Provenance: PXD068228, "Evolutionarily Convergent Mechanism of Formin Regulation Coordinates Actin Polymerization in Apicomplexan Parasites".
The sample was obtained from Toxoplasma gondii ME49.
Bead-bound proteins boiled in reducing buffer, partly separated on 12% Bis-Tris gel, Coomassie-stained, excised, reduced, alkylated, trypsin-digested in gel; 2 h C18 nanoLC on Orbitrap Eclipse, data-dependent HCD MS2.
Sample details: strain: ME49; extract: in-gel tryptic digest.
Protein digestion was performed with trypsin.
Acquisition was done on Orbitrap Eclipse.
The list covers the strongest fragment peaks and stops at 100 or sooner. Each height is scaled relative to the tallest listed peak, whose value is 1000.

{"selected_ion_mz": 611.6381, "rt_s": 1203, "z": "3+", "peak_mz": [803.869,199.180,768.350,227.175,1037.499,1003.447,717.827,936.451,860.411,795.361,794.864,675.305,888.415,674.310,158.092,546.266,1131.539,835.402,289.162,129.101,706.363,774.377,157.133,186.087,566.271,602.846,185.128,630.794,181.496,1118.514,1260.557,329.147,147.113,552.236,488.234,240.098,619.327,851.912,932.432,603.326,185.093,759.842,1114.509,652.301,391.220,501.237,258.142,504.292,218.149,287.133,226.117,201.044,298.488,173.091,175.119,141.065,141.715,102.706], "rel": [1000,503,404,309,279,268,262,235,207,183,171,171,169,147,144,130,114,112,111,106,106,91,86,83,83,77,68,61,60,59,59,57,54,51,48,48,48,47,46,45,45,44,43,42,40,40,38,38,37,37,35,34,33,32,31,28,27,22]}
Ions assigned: y1 (175.119), y2 (289.162), y4 (546.266), y5 (675.305), y6 (774.377), y7 (888.415), y8 (1003.447), y9 (1131.539), y9++ (566.271), y10++ (630.794), y11++ (674.310), y12++ (717.827), y13++ (768.350), y14++ (803.869), y15++ (860.411), b2 (227.175), y1-NH3 (158.092), y5-H2O++ (329.147), y9-NH3 (1114.509), y13-NH3++ (759.842), y14-H2O++ (794.864), y14-NH3++ (795.361), a2 (199.180), int. LA-CO (157.133), int. AT (173.091), int. LA (185.128), int. EK (258.142)
Proposed sequence: LLATSSEKDNVEQENR (confidence 99%)
Mods: none; Formula: C74H125N23O31; Intensity explained: 71%; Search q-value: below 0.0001; Protein match: Uncharacterized protein (TGME49_313480, S8ERD7); Precursor neutral mass: 1831.892 Da; Order not fixed by the main ion series: Q13-E14